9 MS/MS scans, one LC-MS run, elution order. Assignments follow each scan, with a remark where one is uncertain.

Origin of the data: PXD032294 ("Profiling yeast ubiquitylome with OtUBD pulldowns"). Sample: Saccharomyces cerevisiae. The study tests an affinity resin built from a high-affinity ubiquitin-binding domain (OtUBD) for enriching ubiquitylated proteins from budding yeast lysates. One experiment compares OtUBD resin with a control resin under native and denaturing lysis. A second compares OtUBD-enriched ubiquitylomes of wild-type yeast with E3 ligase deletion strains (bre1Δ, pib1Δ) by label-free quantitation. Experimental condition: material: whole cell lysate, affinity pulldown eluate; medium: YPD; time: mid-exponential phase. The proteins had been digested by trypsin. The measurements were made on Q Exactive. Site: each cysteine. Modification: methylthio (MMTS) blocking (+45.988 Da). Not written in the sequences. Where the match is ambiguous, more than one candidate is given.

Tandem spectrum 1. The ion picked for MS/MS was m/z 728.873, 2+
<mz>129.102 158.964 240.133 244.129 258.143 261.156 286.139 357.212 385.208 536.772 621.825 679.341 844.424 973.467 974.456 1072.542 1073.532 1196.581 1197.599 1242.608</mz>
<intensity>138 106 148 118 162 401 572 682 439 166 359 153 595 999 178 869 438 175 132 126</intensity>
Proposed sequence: VN(+0.98)GIVETNRPDNK
Confidence: 99%
Annotation: 261.156 y2, 844.424 y7, 973.467 y8, 1072.542 y9, 536.772 y9^2, 621.825 y11^2, 679.341 y12^2, 385.208 b4, 1196.581 b11, 129.102 y1-H2O, 244.129 a3, 357.212 a4, 286.139 internal N(+0.98)GI

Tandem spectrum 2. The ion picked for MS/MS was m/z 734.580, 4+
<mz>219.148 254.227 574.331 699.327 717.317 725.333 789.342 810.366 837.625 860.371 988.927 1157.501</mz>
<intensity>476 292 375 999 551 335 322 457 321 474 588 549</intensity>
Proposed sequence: TSQSNVGDAVGNADSVEFN(+0.98)SEHDSPSKR
Confidence: 80%
Annotation: 574.331 y5, 1157.501 y10, 717.317 y12^2, 810.366 y14^2, 988.927 y18^2, 789.342 b8, 860.371 b9

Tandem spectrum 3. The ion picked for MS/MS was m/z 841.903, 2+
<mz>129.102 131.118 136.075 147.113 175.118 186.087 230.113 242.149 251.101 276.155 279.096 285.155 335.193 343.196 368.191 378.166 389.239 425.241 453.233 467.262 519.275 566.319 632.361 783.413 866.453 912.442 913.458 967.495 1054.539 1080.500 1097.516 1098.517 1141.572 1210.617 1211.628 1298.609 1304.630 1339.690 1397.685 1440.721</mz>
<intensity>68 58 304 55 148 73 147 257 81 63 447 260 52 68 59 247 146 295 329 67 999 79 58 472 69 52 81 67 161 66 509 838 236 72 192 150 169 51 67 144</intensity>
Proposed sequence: YDVYSSTSFIPSTSK isolated at M+1
Confidence: 99%
Annotation: 147.113 y1, 335.193 y3, 519.275 y5, 632.361 y6, 866.453 y8, 967.495 y9, 1054.539 y10, 1141.572 y11, 1304.630 y12, 279.096 b2, 378.166 b3, 129.102 y1-H2O, 251.101 a2, 136.075 imm. Y

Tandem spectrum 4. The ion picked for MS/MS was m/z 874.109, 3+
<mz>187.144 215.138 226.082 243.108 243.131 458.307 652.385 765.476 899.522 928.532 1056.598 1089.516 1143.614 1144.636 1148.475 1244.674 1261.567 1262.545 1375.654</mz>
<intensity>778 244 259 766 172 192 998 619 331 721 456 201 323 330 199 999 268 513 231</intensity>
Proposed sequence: NQTSKEEESDLITSQYLGHGIIR isolated at M+2
Confidence: 90%
Annotation: 458.307 y4, 652.385 y6, 765.476 y7, 928.532 y8, 1056.598 y9, 1143.614 y10, 1244.674 y11, 243.108 b2, 1148.475 b10, 1261.567 b11, 226.082 b2-NH3, 187.144 internal IT-CO, 215.138 internal IT

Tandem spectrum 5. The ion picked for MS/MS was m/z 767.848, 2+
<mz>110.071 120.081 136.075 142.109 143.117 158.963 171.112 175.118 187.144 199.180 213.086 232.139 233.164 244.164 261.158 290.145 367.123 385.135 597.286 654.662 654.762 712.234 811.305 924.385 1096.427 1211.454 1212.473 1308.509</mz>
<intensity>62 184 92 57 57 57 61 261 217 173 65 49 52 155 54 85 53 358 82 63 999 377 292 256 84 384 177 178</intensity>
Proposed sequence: LLPN(+0.98)GDIVSCGEDR
Confidence: 90%
Annotation: 175.118 y1, 290.145 y2, 712.234 y6, 811.305 y7, 924.385 y8, 1096.427 y10, 1211.454 y11, 1308.509 y12, 654.762 y12^2, 199.180 a2, 213.086 internal PN(+0.98), 385.135 internal PN(+0.98)GD, 597.286 internal PN(+0.98)GDIV

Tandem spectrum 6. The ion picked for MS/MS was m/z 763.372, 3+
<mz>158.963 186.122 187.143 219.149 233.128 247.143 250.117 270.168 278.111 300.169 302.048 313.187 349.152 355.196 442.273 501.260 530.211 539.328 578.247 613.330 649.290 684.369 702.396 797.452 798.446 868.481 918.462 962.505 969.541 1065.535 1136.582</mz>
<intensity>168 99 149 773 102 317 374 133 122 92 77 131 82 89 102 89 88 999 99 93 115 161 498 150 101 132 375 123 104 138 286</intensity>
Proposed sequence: NYADPEKDSIN(+0.98)ATALAFGYVK
Confidence: 85%
Annotation: 613.330 y5, 684.369 y6, 797.452 y7, 868.481 y8, 969.541 y9, 278.111 b2, 349.152 b3, 250.117 a2

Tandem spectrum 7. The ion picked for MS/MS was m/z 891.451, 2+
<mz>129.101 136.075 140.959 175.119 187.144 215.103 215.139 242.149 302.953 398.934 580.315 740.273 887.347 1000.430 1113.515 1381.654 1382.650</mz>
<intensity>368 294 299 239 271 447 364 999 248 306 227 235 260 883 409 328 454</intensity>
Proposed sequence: LQINQAIIFCNSTNR isolated at M+1
Confidence: 90%
Annotation: 175.119 y1, 740.273 y6, 887.347 y7, 1000.430 y8, 1113.515 y9, 242.149 b2

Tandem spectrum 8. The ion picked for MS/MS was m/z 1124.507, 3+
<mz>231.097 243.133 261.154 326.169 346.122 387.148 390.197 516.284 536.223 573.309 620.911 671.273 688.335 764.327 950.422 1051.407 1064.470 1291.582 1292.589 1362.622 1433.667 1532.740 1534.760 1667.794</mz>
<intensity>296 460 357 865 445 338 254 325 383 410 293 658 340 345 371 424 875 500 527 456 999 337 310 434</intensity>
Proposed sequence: EITEDTPSSDPHDWEVVAANLNSYFYENK isolated at M+1
Confidence: 90%
Annotation: 261.154 y2, 390.197 y3, 950.422 y7, 1064.470 y8, 1291.582 y10, 1362.622 y11, 1433.667 y12, 1532.740 y13, 243.133 b2, 326.169 b3-H2O, 231.097 internal TE, 346.122 internal TED, 387.148 internal PSSD, 536.223 internal PHDW, 1292.589 y10 13C

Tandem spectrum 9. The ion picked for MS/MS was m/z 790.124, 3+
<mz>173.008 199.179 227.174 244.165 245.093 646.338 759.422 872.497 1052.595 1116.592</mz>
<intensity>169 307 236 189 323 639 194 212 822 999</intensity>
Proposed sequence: IISGLGVGGITVLAPM(+15.99)LISEVSPK isolated at M+1
Confidence: 90%
Annotation: 244.165 y2, 646.338 y6, 759.422 y7, 872.497 y8, 1116.592 y10, 227.174 b2, 1052.595 y10-CH4SO, 199.179 a2, 245.093 internal PM(+15.99)